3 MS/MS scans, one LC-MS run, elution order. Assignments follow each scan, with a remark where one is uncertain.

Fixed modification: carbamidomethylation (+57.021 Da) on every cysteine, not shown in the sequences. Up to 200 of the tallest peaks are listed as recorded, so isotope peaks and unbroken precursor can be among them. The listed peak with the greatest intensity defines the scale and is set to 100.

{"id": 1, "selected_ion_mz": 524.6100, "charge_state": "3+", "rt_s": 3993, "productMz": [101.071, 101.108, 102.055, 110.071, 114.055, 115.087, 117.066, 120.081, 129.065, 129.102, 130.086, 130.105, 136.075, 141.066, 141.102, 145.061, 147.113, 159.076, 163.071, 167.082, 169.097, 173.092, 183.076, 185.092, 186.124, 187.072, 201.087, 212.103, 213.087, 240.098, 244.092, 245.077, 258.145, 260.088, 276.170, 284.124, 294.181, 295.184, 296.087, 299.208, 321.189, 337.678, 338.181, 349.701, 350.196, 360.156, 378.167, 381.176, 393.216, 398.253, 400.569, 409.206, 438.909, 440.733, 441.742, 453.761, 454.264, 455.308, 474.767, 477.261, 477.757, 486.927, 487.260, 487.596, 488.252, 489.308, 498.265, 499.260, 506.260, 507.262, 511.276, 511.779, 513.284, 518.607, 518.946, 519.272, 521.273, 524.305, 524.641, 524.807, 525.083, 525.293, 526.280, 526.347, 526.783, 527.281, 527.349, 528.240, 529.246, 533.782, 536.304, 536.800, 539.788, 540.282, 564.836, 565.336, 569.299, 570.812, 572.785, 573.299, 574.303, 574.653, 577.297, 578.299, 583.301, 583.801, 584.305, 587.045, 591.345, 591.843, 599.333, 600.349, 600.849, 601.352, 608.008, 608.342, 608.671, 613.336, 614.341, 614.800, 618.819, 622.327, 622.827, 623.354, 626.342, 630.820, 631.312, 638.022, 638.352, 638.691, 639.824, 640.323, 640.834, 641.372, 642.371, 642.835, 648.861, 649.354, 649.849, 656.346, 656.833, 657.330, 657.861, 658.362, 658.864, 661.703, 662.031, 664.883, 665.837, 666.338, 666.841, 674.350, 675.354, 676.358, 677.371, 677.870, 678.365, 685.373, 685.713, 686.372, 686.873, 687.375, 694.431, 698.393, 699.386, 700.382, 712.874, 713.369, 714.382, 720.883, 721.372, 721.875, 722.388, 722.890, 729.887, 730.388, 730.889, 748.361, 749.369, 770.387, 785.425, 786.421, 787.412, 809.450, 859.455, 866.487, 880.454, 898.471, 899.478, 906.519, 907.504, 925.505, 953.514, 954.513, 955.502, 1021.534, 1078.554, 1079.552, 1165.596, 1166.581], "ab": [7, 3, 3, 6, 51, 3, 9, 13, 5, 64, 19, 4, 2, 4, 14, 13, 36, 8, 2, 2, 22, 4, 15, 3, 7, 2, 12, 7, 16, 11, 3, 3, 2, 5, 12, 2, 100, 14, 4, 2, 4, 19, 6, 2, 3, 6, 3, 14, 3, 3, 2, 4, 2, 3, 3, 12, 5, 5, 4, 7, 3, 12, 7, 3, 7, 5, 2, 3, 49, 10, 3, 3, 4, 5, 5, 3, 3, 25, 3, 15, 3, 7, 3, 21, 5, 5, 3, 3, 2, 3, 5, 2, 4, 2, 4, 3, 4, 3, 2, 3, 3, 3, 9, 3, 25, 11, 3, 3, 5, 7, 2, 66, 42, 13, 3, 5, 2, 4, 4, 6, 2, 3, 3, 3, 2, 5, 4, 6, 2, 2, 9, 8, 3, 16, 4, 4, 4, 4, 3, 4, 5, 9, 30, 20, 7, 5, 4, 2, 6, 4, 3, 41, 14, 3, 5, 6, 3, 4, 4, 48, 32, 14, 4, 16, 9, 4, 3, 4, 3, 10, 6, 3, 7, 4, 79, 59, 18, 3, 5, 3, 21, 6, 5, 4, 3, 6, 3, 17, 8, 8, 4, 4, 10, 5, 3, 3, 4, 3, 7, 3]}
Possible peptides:
* (+43.01)-ASGNARIGKPAPDFK	uncertain
Measured neutral mass: 1570.808 Da
Annotation: Imm-K 101.108, Imm-F 120.081, y1-H2O 129.102, y1-NH3 130.086, y1-H2O iso1 130.105, y1 147.113, y2-H2O 276.170, internal APD 284.124, y2 294.181, y2 iso1 295.184, internal IGK 299.208, y6²⁺ 337.678, y6²⁺ iso1 338.181, internal PDF 360.156, internal PAPD 381.176, y7-NH3²⁺ 393.216, internal ARIG 398.253, y3 409.206, internal RIGK 455.308, y4-H2O 488.252, y4 506.260, y4 iso1 507.262, p-H2O³⁺ 518.607, p-H2O³⁺ iso1 518.946, y5 577.297, y5 iso1 578.299, y11-H2O²⁺ 591.345, y11-H2O²⁺ iso1 591.843, y11²⁺ 600.349, y11²⁺ iso1 600.849, y11²⁺ iso2 601.352, b13-H2O²⁺ 630.820, b13-NH3²⁺ 631.312, b13²⁺ 639.824, b13²⁺ iso1 640.323, y12-NH3²⁺ 648.861, y6 674.350, y6 iso1 675.354, y6 iso2 676.358, y13-NH3²⁺ 677.371, y13-NH3²⁺ iso1 677.870, a7 685.373, b7 713.369, y14-NH3²⁺ 720.883, b8 770.387, y7-NH3 785.425, p²⁺ 786.421

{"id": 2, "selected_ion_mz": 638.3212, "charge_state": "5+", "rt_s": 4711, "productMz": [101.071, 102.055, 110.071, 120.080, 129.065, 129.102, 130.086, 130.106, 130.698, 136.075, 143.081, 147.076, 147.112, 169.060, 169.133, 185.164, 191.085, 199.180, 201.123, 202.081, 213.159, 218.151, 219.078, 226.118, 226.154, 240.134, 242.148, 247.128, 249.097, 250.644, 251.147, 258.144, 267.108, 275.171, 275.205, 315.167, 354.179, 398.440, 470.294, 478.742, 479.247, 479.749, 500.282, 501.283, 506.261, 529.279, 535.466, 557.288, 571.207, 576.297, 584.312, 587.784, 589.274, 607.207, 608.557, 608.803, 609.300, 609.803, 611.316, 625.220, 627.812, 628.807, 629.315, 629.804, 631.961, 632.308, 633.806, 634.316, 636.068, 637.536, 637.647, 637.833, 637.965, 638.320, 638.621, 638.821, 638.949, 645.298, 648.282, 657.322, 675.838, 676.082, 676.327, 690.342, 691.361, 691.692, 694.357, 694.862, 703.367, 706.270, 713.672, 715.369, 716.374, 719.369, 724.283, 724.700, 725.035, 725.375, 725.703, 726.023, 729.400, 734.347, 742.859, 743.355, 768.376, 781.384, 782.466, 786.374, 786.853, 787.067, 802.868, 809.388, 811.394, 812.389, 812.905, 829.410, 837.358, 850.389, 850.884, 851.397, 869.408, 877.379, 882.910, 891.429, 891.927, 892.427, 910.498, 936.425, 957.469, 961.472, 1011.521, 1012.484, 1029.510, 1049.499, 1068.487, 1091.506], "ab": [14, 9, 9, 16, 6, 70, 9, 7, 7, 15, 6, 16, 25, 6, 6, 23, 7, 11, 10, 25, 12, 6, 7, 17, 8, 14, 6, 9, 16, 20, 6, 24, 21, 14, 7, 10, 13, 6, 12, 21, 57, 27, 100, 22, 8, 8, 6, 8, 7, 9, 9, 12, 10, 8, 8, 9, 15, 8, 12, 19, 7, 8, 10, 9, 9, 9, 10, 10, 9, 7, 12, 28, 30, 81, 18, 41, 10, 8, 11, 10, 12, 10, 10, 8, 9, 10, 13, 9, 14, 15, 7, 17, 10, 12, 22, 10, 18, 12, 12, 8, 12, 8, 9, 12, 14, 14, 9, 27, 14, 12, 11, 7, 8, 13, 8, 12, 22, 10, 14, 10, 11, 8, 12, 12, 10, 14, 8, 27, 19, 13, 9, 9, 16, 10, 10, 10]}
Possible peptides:
* EHDQDVLVLEKVPAGNRASNQGNSQPQQK as its M+1 isotope	favoured
Measured neutral mass: 3186.570 Da (M+1 peak)
Annotation: Imm-Q 101.071, a1 102.055, Imm-H 110.071, y1-H2O 129.102, y1-NH3 130.086, y1-H2O iso1 130.106, y1 147.112, internal PAG 226.118, b2-H2O 249.097, y4²⁺ 250.644, y4²⁺ iso1 251.147, y2-NH3 258.144, b2 267.108, y2 275.171, internal QPQ 354.179, internal VLEK 470.294, y4 500.282, y4 iso1 501.283, b5-H2O 607.207, y5-NH3 611.316, b5 625.220, b12-H2O²⁺ 694.357, b12-H2O²⁺ iso1 694.862, b12²⁺ 703.367, b6-H2O 706.270, y6 715.369, y6 iso1 716.374, b6 724.283, b20³⁺ 725.035, b20³⁺ iso1 725.375, b20³⁺ iso2 725.703, y7-H2O 811.394, y7-NH3 812.389, y7 829.410, y8-NH3 869.408, y17-NH3²⁺ 882.910, y17²⁺ 891.429, y17²⁺ iso1 891.927, y17²⁺ iso2 892.427, b8 936.425

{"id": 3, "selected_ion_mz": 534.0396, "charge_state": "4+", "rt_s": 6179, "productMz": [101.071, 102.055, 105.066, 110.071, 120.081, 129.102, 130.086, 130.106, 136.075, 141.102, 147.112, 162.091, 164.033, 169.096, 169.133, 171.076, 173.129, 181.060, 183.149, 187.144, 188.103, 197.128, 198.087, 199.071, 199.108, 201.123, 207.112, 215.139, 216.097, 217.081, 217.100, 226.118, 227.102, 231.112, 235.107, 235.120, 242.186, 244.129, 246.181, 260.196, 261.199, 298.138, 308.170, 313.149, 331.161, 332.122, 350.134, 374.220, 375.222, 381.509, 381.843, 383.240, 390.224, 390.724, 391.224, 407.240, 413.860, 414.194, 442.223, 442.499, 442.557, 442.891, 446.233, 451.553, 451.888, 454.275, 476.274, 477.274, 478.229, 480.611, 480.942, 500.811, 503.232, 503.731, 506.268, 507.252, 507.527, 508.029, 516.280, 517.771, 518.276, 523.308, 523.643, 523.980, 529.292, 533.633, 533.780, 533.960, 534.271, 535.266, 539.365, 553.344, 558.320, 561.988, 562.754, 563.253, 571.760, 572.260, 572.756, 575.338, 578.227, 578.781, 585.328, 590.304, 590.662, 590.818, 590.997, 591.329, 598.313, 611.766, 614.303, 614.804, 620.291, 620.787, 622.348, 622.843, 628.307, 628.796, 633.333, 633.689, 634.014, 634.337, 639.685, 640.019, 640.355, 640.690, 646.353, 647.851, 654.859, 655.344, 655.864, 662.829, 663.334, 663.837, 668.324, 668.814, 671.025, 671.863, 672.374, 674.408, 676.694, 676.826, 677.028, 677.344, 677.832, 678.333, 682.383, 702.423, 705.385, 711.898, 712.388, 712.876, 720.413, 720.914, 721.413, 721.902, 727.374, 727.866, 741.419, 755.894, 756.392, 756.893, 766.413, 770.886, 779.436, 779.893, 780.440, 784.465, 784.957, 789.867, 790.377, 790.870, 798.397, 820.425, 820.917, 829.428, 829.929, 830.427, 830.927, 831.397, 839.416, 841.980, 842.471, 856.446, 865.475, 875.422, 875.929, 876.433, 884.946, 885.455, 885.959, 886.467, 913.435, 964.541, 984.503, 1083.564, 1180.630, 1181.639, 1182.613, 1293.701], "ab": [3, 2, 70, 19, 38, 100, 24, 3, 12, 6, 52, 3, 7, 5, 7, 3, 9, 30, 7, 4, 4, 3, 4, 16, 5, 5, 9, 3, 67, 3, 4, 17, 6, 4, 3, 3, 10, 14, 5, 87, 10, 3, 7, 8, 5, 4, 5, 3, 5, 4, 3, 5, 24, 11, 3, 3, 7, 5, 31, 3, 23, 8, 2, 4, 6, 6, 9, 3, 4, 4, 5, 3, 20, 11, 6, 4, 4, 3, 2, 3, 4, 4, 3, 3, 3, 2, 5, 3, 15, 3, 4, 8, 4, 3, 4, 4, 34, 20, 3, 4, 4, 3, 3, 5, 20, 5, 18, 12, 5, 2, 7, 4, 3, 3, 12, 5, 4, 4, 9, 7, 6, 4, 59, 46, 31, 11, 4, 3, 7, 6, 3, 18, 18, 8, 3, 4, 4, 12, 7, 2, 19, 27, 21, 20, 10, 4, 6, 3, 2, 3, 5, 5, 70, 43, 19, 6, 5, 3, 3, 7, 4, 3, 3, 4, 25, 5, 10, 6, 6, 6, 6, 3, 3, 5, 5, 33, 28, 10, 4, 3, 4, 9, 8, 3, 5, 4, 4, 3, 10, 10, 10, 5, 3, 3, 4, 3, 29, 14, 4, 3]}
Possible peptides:
* SQFSDKPVQDRGLVVTDLK as its M+1 isotope	secure
Chemical formula: C93H154N26O31; From protein: Chitinase domain-containing protein 1 (CHID1, Q9BWS9); Position in protein: 38-56; Measured neutral mass: 2132.129 Da (M+1 peak)
Annotation: Imm-Q 101.071, Imm-F 120.081, y1-H2O 129.102, y1-NH3 130.086, y1-H2O iso1 130.106, y1 147.112, a2 188.103, b2-H2O 198.087, b2-NH3 199.071, b2 216.097, b2 iso1 217.100, y2-H2O 242.186, y2 260.196, y2 iso1 261.199, internal SDK-H2O 313.149, internal SDK 331.161, internal FSD-H2O 332.122, internal FSD 350.134, y3 375.222, y4 476.274, y4 iso1 477.274, internal FSDK 478.229, y13³⁺ 480.611, y13³⁺ iso1 480.942, y9²⁺ 500.811, y14³⁺ 523.308, y14³⁺ iso1 523.643, y14³⁺ iso2 523.980, y10²⁺ 558.320, y5 575.338, y16³⁺ 590.662, y16³⁺ iso1 590.997, y16³⁺ iso2 591.329, y11²⁺ 622.348, y17³⁺ 639.685, y17³⁺ iso1 640.019, y17³⁺ iso2 640.355, y17³⁺ iso3 640.690, y6 674.408, y13-NH3²⁺ 711.898, y13²⁺ 720.413, y13²⁺ iso1 720.914, y13²⁺ iso2 721.413, b14-NH3²⁺ 770.886, y14²⁺ 784.465, b15-NH3²⁺ 820.425, y15²⁺ 841.980, b18-H2O²⁺ 984.503

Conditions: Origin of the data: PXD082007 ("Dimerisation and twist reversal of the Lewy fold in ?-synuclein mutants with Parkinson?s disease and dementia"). The sample comes from Homo sapiens. The proteins were cleaved with trypsin. Tandem mass spectra were obtained by HCD.